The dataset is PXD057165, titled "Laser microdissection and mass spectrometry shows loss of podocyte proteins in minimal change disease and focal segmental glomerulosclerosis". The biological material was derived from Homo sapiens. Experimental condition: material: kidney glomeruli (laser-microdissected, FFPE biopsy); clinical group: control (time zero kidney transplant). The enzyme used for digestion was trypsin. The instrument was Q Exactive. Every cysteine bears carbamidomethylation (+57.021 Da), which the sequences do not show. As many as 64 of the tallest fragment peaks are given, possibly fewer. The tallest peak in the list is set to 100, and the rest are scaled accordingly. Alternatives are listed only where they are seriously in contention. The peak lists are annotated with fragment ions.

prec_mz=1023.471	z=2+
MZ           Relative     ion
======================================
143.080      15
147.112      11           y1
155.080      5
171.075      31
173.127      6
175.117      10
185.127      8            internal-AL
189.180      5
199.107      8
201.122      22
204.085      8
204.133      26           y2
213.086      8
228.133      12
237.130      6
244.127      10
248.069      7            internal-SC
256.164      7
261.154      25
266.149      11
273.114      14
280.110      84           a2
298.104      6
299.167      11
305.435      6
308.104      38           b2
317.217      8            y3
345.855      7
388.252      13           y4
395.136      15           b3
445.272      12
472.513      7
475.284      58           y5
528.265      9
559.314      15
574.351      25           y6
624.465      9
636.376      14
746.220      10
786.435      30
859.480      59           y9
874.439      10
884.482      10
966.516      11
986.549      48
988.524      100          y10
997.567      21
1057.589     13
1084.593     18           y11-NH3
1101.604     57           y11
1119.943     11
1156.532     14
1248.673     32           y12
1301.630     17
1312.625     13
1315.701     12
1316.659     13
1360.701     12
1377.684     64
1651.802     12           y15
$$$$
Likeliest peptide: CFSCDQFIEGEVVSALGK (99%)
Modifications: only the fixed ones
Molecular formula: C88H136N22O30S2
Bonds covered: 12 of 17
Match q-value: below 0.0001
Precursor neutral mass: 2044.927 Da